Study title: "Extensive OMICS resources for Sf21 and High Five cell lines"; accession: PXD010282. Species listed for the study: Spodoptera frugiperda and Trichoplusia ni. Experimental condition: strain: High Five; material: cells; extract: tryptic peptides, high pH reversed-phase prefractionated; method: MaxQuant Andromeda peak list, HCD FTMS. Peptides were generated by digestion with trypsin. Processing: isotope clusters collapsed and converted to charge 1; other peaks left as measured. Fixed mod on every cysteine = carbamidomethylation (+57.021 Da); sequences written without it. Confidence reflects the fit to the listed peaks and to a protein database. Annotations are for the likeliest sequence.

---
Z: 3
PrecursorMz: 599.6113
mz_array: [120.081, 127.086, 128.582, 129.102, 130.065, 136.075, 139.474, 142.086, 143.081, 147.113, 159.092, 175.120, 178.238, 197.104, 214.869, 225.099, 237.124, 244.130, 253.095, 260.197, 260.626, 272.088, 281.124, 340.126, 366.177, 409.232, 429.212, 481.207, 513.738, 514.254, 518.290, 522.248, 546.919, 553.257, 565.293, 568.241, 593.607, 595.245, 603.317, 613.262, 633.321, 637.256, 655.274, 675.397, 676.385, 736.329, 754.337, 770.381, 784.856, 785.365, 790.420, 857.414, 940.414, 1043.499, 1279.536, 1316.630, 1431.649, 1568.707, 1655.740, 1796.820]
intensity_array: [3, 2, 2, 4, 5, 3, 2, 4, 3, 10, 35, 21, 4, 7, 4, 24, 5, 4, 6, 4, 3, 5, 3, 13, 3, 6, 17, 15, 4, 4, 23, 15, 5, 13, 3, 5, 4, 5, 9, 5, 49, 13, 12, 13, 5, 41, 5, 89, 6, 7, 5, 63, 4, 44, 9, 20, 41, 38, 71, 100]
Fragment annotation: 175.120 [y_1], 518.290 [y_4], 633.321 [y_5], 770.381 [y_6], 857.414 [y_7], 429.212 [y_7 2+], 1043.499 [y_8], 522.248 [y_8 2+], 1316.630 [y_11], 1431.649 [y_12], 1568.707 [y_13], 784.856 [y_13 2+], 1655.740 [y_14], 142.086 [b_1], 366.177 [b_3], 481.207 [b_4], 568.241 [b_5], 655.274 [b_6], 754.337 [b_7], 940.414 [b_8], 1279.536 [b_11], 513.738 [y_8-NH3 2+], 637.256 [b_6-H2O], 736.329 [b_7-H2O], 593.607 [precursor-H2O 3+], 1796.820 [precursor], 197.104 [int. SH-CO], 225.099 [int. SH], 253.095 [int. HD], 340.126 [int. SHD], 159.092 [Imm-W]
Proposed peptide: [Acetyl]-VSHDSSVWSHDETIR 0.99
PTMs: acetylation on the N-terminus; Formula: C76H113N23O28; Calculated monoisotopic mass: 1795.8125 Da; Mass error: -0.3 ppm; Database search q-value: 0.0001; Observed mass: 1795.812 Da